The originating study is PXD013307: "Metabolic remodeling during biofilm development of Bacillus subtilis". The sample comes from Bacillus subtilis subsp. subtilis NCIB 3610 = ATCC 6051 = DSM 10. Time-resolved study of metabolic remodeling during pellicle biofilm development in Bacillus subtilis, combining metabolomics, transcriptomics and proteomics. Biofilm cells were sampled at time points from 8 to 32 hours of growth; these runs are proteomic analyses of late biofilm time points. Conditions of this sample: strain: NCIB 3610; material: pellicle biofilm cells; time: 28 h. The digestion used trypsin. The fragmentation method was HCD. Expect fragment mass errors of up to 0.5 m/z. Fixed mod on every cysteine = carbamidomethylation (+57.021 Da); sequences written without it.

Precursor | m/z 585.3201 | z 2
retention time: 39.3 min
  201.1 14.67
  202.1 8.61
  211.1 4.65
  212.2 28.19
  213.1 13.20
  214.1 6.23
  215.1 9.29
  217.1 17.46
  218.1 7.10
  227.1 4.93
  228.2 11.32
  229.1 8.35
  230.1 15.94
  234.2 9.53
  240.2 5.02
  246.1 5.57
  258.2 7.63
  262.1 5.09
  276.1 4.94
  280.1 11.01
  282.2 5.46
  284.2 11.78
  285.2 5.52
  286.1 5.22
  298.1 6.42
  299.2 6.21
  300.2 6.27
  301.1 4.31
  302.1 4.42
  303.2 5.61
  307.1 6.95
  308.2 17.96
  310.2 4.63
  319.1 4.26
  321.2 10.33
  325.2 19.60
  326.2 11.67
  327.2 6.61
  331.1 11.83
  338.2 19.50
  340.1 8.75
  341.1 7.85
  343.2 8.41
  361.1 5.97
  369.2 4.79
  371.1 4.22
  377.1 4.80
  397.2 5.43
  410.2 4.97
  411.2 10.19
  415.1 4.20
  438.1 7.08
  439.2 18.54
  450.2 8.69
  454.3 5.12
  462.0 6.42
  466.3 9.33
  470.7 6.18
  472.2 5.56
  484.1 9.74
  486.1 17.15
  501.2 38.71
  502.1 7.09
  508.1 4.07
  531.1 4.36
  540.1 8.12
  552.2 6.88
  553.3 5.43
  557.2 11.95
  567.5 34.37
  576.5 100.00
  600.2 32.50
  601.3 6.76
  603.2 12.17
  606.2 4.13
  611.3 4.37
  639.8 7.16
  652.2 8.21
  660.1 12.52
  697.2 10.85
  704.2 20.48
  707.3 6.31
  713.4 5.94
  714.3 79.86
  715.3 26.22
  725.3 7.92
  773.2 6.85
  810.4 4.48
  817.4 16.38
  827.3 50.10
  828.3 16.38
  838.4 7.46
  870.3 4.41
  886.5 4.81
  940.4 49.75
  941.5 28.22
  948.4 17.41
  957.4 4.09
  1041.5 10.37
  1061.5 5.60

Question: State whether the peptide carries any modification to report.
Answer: No modifications to list.

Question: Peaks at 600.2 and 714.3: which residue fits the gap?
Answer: The gap amounts to 114.1; the matching residue is asparagine (N) at residue mass 114.0.

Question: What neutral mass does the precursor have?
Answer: In daltons, 1168.626, from (m/z − 1.00728) × 2.

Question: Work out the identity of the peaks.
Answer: 338.2 = y2 +YR | 501.2 = y3 +Y | 600.2 = y4 +V | 714.3 = y5 +N | 827.3 = y6 +L | 940.4 = y7 +L | 470.7 = y7++ | 1041.5 = y8 +T | 230.1 = b2 +QT | 343.2 = b3 +L | 484.1 = y3-NH3 | 697.2 = y5-NH3 | 810.4 = y6-NH3 | 438.1 = b4-H2O | 439.2 = b4-NH3 | 552.2 = b5-H2O | 652.2 = b6-NH3 | 576.5 = precursor-H2O++ | 502.1 = y3 iso1 | 601.3 = y4 iso1 | 715.3 = y5 iso1 | 828.3 = y6 iso1 | 941.5 = y7 iso1

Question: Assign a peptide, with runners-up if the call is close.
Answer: QTLLNVYYR [99%]

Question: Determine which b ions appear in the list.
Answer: b2 and b3.

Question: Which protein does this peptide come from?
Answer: Probable metallophosphoesterase YsnB (ysnB, P94559), residues 86 to 94.

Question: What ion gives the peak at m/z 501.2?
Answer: The ion y3 gives the peak at m/z 501.2; it corresponds to the last 3 residues (YYR), charge 1+.

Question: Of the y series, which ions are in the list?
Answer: y2, y3, y4, y5, y6, y7 and y8.